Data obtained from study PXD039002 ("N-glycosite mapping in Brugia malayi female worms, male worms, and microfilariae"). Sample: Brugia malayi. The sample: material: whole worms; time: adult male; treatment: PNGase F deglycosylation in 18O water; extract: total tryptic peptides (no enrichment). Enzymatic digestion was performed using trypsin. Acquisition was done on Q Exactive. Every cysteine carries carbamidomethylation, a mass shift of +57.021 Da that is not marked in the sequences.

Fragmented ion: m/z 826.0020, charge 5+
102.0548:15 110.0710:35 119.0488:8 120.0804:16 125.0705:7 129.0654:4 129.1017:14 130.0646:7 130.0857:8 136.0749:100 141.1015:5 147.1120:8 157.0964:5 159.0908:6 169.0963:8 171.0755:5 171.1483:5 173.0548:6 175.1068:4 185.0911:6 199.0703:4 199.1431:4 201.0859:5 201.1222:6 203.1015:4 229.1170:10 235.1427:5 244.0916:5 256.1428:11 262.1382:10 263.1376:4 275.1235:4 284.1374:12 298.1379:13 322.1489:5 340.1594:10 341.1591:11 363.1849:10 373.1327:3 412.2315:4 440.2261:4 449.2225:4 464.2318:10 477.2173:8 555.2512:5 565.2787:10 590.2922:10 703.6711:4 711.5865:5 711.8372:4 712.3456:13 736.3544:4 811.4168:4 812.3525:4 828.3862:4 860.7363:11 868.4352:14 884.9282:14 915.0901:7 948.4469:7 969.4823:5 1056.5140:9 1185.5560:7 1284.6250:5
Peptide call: TTHHISVHN[+0.9840]SKDPAEIPWGVDGAEYVVESTGVFTTTDK
ID confidence: fair
Observed mass: 4124.974 Da
Peak assignments:
  136.0749 Imm-Y
  110.0710 Imm-H
  120.0804 Imm-F
  102.0548 Imm-E
  129.1017 y1-H2O
  868.4352 y8
  884.9282 b16²⁺
  712.3456 y6
  298.1379 int(PAE)
  284.1374 int(PW)
  860.7363 b24³⁺
  341.1591 int(PWG)
  256.1428 int(PW-CO)
  590.2922 b16³⁺
  262.1382 y2
  363.1849 y3
  340.1594 b3
  464.2318 y4
  565.2787 y5
  229.1170 int(VE)
  1056.5140 y10
  147.1120 y1
  130.0857 y1-NH3
  477.2173 b4
  169.0963 int(PA)
  915.0901 b25³⁺
  1185.5560 y11
  159.0908 Imm-W
  185.0911 b2-H2O
  173.0548 int(DG)
  201.1222 int(IS)
  969.4823 y9
  555.2512 int(PWGVD)
  201.0859 int(AE)
  1284.6250 y12
  157.0964 int(GV)
  244.0916 int(DGA)
  141.1015 int(PA-CO)
  235.1427 int(YV-CO)
  322.1489 b3-H2O
  171.1483 int(VV-CO)
  449.2225 a4
  828.3862 b15²⁺
  129.0654 int(GA)
  175.1068 a2
  811.4168 y7
  703.6711 b19³⁺
  440.2261 int(PWGV)
  263.1376 int(YV)
  199.1431 int(VV)
  203.1015 b2
  275.1235 int(HH)
  373.1327 int(DGAE)